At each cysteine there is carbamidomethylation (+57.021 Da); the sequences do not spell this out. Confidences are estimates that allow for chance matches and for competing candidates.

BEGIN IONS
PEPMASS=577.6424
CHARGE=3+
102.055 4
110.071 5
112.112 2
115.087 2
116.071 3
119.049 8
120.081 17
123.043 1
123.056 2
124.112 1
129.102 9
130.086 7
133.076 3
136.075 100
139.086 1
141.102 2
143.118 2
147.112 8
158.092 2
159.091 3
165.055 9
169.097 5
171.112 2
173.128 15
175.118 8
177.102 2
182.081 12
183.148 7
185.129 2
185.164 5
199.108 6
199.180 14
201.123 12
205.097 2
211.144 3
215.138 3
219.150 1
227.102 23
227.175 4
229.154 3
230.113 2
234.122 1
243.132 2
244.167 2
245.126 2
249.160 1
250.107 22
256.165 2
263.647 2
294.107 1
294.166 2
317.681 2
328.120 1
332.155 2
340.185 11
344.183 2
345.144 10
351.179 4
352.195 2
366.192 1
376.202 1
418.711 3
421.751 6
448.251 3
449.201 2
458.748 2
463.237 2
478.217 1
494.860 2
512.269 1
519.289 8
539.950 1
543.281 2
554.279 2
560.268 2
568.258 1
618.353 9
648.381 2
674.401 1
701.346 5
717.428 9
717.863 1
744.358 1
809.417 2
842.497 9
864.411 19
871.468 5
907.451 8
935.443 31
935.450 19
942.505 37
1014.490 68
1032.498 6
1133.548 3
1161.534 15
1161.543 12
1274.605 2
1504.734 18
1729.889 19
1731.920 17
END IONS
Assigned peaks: y1-NH3 158.092 | y1 175.118 | a2 199.180 | b2 227.175 | y2-NH3 245.126 | int(IAA) 256.165 | y3-NH3 332.155 | y4 448.251 | y5 519.289 | y16 3+ 539.950 | y11-NH3 2+ 568.258 | y6 618.353 | y7 717.428 | y15-NH3 2+ 744.358 | y16 2+ 809.417 | b10 1014.490 | y15 1504.734
Interpretation: IIAAIPNPADVVAVSSR and a calcium ion in place of two protons (+37.947 Da), position not fixed by the fragments 40%
Measured neutral mass: 1729.905 Da

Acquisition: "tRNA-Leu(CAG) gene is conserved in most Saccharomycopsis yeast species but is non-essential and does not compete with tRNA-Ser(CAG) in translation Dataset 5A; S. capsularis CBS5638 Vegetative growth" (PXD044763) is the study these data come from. Sample origin: Saccharomycopsis capsularis. Sample conditions: strain: CBS5638; material: cells; time: 3 days (vegetative growth); medium: YPD agar. Proteolytic enzyme: trypsin. The instrument in this experiment was Q Exactive. Charge deconvolution was applied to those fragments whose charge was readable.